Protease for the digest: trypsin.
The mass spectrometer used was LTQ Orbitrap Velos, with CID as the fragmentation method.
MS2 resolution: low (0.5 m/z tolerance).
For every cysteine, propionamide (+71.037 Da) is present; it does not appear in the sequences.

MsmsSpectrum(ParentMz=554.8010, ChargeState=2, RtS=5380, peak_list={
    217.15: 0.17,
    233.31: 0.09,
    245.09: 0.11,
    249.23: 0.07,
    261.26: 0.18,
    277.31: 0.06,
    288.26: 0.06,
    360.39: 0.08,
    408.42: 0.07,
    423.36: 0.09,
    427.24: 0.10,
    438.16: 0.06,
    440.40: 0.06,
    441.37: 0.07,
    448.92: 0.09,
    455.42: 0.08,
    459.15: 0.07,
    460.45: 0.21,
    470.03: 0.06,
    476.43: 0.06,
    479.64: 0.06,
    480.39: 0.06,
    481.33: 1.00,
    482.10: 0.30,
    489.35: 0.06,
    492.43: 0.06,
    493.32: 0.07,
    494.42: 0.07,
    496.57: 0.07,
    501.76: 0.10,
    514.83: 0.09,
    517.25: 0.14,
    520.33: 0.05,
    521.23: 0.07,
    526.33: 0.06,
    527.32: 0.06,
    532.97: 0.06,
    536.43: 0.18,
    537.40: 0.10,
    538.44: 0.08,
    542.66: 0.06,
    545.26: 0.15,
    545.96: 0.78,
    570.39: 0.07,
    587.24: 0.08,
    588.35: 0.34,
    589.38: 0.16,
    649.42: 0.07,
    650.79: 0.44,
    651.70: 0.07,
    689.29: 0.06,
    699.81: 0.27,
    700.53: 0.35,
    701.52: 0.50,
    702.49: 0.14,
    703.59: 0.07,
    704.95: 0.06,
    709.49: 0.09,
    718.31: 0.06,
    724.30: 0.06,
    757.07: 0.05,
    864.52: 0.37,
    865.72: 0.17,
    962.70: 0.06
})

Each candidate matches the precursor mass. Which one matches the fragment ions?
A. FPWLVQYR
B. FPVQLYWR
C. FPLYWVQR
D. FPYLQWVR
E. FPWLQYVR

D, peptide FPYLQWVR. Matches (b and y ions) = 3 for A, 3 for B, 5 for C, 9 for D and 3 for E.

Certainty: secure, 98%
Annotated peaks: {"y7(2+)": 481.33, "p-H2O(2+)": 545.96, "y5": 701.52, "y6": 864.52, "y4": 588.35, "y3": 460.45, "a2": 217.15, "y4 13C": 589.38, "y5 13C": 702.49, "b2": 245.09, "b3": 408.42, "a4": 493.32, "b5": 649.42, "b4": 521.23, "y4-H2O": 570.39}